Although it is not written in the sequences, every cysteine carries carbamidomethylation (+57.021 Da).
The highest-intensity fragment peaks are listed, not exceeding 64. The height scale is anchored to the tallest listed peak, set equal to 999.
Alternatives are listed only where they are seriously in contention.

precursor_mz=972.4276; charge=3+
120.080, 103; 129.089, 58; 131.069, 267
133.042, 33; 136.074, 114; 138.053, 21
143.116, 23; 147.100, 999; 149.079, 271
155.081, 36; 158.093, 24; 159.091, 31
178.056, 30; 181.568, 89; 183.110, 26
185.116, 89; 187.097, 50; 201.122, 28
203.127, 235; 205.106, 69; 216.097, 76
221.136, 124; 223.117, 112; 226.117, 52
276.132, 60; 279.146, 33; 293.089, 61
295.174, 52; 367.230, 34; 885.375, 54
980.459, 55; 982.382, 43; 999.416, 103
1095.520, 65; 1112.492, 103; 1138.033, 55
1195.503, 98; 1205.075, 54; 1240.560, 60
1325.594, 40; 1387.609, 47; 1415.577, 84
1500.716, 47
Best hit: TNYNAGDRSTDYGIFQINSRYWCN
P(correct): 90%
Lower-ranked matches: none close
Mods: only the fixed ones; Formula: C126H179N37O42S; Calculated mass: 2914.2729 Da; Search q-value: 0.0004; Protein match: Lysozyme C (LYZ, P61626); Location: 61-84; Taxon: Homo sapiens; Order taken from the database: T1-N2, Y3-D11, Y12-G13, S19-W22, C23-N24
Ions assigned: y2 = 293.089; y6 = 885.375; y7 = 999.416; y8 = 1112.492; y9 = 1240.560; y10 = 1387.609; y11 = 1500.716; b2 = 216.097; b11 = 1195.503; b13 = 1415.577; y7-NH3 = 982.382; imm(F) = 120.080; imm(C(cam)) = 133.042; imm(Y) = 136.074; imm(W) = 159.091

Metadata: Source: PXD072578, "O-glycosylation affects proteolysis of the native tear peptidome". Organism: Homo sapiens. Conditions of this sample: material: tear fluid; extract: endogenous peptides (10 kDa filtrate). Was there a digestion step? No, the peptides were measured without protease treatment. For these measurements the instrument was Orbitrap Eclipse and fragmentation was done by HCD.